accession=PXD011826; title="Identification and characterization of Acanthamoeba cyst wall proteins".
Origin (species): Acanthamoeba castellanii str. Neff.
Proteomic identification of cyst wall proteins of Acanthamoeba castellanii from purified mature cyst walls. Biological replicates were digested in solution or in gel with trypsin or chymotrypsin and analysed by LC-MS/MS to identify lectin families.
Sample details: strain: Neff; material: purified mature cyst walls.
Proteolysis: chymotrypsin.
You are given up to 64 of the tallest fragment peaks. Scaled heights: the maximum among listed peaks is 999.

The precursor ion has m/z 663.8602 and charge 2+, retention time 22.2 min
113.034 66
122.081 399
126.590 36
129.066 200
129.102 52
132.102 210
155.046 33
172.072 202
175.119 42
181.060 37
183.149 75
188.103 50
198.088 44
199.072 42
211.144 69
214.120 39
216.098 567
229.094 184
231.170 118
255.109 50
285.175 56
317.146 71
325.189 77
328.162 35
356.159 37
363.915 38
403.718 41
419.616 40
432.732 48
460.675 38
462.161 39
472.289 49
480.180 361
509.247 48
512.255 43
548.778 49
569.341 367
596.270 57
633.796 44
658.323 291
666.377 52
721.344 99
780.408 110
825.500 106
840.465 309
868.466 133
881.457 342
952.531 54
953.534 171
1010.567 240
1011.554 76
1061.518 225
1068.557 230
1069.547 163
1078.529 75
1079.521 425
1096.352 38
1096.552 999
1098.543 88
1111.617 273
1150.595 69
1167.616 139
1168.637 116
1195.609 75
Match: TNTGQRPLNGGVL
How sure: 0.99
Modifications: none
Calculated mass: 1325.7052 Da
Share of listed intensity explained: 60%
Cleavages seen: 8 of 12
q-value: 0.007
Termini: one end was not made by the enzyme
What each peak is: y1+ at 132.102 | int. NG at 172.072 | int. PL-CO at 183.149 | a2+ at 188.103 | b2-H2O+ at 198.088 | b2-NH3+ at 199.072 | int. PL at 211.144 | int. GGV at 214.120 | b2+ at 216.098 | int. NGG at 229.094 | y2+ at 231.170 | b3+ at 317.146 | int. PLN at 325.189 | int. NGGV at 328.162 | b4-H2O+ at 356.159 | b11++ at 548.778 | b6+ at 658.323 | y8+ at 825.500 | a8+ at 840.465 | b8+ at 868.466 | y9+ at 953.534 | y10+ at 1010.567 | a11+ at 1068.557 | b11-H2O+ at 1078.529 | b11-NH3+ at 1079.521 | b11+ at 1096.552 | y11+ at 1111.617 | a12+ at 1167.616 | b12+ at 1195.609